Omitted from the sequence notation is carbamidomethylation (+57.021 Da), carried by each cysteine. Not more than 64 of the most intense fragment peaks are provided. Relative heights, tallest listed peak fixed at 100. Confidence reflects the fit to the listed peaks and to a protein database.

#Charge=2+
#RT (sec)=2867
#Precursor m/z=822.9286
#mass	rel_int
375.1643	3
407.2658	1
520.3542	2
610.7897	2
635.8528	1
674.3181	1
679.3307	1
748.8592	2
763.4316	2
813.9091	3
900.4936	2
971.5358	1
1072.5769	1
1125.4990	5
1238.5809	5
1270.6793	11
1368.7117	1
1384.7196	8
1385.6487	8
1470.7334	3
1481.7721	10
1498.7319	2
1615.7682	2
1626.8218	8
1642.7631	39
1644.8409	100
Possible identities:
1) YPNPTTAHQDIFIK (high)
Modifications: none
Molecular formula: C76H113N19O22
Theoretical neutral mass: 1643.8308 Da
Mass error: +7.2 ppm
Explained intensity: 76%
Residues whose order the peaks leave open: P4-T5, Q9-D10
Explained peaks:
407.2658	y3+
520.3542	y4+
763.4316	y6+
900.4936	y7+
971.5358	y8+
1072.5769	y9+
1270.6793	y11+
1384.7196	y12+
1481.7721	y13+
375.1643	b3+
674.3181	b6+
1125.4990	b10+
1238.5809	b11+
1385.6487	b12+
1498.7319	b13+
610.7897	b11-H2O++
1470.7334	a13+
813.9091	parent-H2O++
1644.8409	parent+

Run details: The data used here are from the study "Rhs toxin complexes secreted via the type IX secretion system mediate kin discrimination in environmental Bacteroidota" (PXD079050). Derived from Chryseobacterium nematophagum. Sample details: material: culture supernatant (secreted proteins); genotype: wild type; time: overnight culture; extract: TCA precipitation. Digestion of the proteins employed trypsin. Acquisition instrument: timsTOF HT.